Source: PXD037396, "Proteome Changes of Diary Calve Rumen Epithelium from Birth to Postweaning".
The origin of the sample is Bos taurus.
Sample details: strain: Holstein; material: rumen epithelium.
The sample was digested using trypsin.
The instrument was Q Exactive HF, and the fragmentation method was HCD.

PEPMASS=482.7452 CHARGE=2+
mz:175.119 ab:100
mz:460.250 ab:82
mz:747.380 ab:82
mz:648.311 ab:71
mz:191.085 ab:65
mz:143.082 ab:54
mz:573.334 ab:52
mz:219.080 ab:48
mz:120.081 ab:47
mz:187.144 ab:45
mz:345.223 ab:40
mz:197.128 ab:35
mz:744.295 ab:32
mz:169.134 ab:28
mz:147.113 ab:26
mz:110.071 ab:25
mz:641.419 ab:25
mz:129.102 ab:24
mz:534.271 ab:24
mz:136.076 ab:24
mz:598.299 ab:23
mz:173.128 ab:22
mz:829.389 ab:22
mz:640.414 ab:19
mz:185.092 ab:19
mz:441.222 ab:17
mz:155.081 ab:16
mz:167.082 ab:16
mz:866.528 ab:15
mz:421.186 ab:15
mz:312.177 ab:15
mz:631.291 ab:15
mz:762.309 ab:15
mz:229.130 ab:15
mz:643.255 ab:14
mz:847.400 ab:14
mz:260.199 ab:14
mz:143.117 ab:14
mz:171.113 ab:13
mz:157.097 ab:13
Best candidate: [Gln->pyro-Glu]-QLDALEHR (confidence 0.60); alternatively PSIPEEHR (confidence 0.05)
The evidence is split between these peptides.
Measured neutral mass: 963.476 Da
Peak assignments under the best match: 110.071 is H immonium; 175.119 is y1; 197.128 is a2; 312.177 is y2; 441.222 is y3
Another precursor seems to contribute: SMVNLMDR, 2+, precursor 483.23. Ions: 219.080 is b2; 421.186 is y3; 534.271 is y4; 648.311 is y5; 747.380 is y6